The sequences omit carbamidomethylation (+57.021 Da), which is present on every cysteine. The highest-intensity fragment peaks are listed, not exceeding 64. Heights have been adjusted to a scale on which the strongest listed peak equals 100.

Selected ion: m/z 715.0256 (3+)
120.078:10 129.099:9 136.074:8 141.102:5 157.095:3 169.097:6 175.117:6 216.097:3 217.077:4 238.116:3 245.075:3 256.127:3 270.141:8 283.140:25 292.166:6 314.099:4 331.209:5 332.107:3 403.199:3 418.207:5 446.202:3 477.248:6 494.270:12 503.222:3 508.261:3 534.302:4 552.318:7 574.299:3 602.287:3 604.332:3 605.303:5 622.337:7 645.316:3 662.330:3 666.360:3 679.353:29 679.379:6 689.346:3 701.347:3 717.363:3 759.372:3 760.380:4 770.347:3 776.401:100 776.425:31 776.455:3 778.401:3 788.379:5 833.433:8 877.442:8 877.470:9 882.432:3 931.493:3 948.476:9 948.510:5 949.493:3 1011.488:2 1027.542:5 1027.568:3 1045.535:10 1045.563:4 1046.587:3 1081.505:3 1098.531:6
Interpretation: FYKLNTDESPATPGQYGVR - high
Modified residues: none
Chemical formula: C96H143N25O31
Calculated mass: 2142.0382 Da
Error: +7.8 ppm
Cleavages seen: 13 of 18
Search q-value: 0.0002
Stretches of unproven order: F1-L4, T6-D7, G17-V18
Annotated peaks: 175.117 y1, 331.209 y3, 494.270 y4, 622.337 y5, 679.353 y6, 776.401 y7, 877.442 y8, 948.476 y9, 1045.535 y10, 552.318 b4, 666.360 b5, 882.432 b7, 1011.488 b8, 1098.531 b9, 477.248 y4-NH3, 605.303 y5-NH3, 662.330 y6-NH3, 759.372 y7-NH3, 1027.542 y10-H2O, 534.302 b4-H2O, 1081.505 b9-NH3, 283.140 a2, 141.102 internal PA-CO, 169.097 internal PA, 216.097 internal NT, 238.116 internal SPA-H2O, 245.075 internal DE, 256.127 internal SPA, 292.166 internal YK, 314.099 internal DES-H2O, 332.107 internal DES, 446.202 internal PGQY, 503.222 internal PGQYG, 602.287 internal PGQYGV, 120.078 imm. F, 136.074 imm. Y

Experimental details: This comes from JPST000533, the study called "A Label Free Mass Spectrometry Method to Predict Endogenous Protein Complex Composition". Material from Arabidopsis thaliana was analysed. The protease used was trypsin.